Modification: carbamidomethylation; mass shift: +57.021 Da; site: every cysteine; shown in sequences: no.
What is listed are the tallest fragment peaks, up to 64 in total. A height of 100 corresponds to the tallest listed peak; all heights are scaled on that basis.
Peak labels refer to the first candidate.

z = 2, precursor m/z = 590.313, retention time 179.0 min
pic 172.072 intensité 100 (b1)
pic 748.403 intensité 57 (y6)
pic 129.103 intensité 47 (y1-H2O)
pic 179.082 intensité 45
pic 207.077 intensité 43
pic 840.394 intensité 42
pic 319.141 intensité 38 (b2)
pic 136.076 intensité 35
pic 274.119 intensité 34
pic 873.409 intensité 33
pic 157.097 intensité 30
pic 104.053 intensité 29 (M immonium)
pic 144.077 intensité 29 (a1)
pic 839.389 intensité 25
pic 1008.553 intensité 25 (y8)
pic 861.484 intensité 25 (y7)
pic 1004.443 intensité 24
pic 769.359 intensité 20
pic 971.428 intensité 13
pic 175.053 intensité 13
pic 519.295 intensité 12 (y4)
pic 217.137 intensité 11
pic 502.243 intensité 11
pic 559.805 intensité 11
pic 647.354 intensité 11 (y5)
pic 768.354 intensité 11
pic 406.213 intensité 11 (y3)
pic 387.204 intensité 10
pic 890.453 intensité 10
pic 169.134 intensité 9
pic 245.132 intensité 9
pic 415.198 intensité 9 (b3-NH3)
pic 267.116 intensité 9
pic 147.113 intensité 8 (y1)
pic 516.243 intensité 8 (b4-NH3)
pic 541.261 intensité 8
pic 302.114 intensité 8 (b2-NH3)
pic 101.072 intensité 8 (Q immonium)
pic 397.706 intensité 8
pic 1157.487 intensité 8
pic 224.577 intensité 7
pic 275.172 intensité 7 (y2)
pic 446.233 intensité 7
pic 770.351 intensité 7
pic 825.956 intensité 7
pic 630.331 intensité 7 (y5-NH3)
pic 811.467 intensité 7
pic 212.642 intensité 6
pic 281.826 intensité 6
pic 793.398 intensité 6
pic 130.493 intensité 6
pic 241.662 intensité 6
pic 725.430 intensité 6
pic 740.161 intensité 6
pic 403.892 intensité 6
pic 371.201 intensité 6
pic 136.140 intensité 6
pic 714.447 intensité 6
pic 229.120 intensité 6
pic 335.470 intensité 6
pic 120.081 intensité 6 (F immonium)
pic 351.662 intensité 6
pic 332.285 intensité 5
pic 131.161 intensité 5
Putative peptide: [Carbamyl]-QFLTQLMQK
Probability correct: 99%
Alternatives: none found
Modifications: carbamylation on the N-terminus
Elemental formula: C52H86N14O15S
Calculated mass: 1178.6118 Da
Cleavages seen: 8 of 8
Protein: Splicing factor 3A subunit 1 (SF3A1, Q15459)
Organism: Homo sapiens
Precursor neutral mass: 1178.611 Da
Order taken from the database: none

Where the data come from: The origin of the sample is Homo sapiens. The sample: material: cells; strain: 143B.TK- and its rho0 derivative (mixed); method: SILAC labelling, Q Exactive; silac mix: rho0 cells versus parental 143B.TK- cells. Protease used: trypsin. Fragmentation method: HCD.